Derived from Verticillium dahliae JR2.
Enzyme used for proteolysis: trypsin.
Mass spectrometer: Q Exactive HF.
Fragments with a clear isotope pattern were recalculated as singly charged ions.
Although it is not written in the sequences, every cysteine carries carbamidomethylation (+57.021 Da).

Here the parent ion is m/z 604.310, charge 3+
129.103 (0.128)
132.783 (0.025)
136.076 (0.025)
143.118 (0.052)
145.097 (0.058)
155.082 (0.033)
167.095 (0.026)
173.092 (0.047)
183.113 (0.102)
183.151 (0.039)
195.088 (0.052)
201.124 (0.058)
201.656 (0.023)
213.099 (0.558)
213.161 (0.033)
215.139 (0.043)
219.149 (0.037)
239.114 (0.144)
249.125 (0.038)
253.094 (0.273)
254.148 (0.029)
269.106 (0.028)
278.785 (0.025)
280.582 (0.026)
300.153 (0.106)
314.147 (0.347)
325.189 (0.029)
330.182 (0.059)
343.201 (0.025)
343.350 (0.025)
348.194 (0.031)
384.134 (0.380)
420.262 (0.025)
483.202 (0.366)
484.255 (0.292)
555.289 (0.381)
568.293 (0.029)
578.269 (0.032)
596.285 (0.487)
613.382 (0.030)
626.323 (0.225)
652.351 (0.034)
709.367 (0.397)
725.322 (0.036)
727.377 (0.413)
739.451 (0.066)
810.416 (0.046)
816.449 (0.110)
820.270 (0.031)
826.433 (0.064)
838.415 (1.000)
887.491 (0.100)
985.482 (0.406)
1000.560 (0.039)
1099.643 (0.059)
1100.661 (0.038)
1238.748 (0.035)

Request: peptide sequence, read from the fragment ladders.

The precursor appears at m/z 604.310 with charge 3+; its neutral mass is 1809.908 Da.

The y series goes from the C-terminus, and its starting value is water plus a proton (19.018):
y2 213.099: +194.081 = possibly G + H
y3 314.147: +101.048 = T
y5 484.255: +170.108 = possibly A + V, or G + L/I
y6 555.289: +71.034 = A
y7 626.323: +71.034 = A
y8 727.377: +101.054 = T
y9 826.433: +99.056 = V
Step from the final y ion to the whole peptide (MH+): 984.48 = a gap of unknown composition

The b series is read from the N-terminus and starts from a proton (1.007):
b2 253.094: +252.087 = possibly D + H
b3 384.134: +131.040 = M
b4 483.202: +99.068 = V
b5 596.285: +113.083 = L/I
b6 709.367: +113.082 = L/I
b7 838.415: +129.048 = E
b8 985.482: +147.067 = F

Result: [252.087]MVLLEFVTAA[170.108]T[194.081], incomplete where a mass is shown. I and L are not distinguished.

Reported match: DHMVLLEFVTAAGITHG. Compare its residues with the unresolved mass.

252.087 Da is DH, whose residues add up to 252.086.
170.108 Da is GI, whose residues add up to 170.106.
194.081 Da is HG, whose residues add up to 194.080.
Peptide mass: 1809.908 Da (calculated).

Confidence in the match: confident, 99%
Fragment assignments: [(838.42, "b7"), (213.10, "y2"), (596.29, "b5"), (727.38, "y8"), (985.48, "b8"), (709.37, "b6"), (555.29, "y6"), (384.13, "b3"), (483.20, "b4"), (314.15, "y3"), (484.26, "y5"), (253.09, "b2"), (626.32, "y7"), (239.11, "int TH"), (183.11, "int VT-H2O"), (826.43, "y9"), (330.18, "int FVT-H2O"), (145.10, "int TA-CO"), (201.12, "int VT"), (195.09, "y2-H2O"), (173.09, "int TA"), (810.42, "a7"), (215.14, "int IT"), (213.16, "int VL"), (155.08, "int TA-H2O"), (578.27, "b5-H2O"), (348.19, "int FVT"), (568.29, "a5"), (269.11, "int HM")]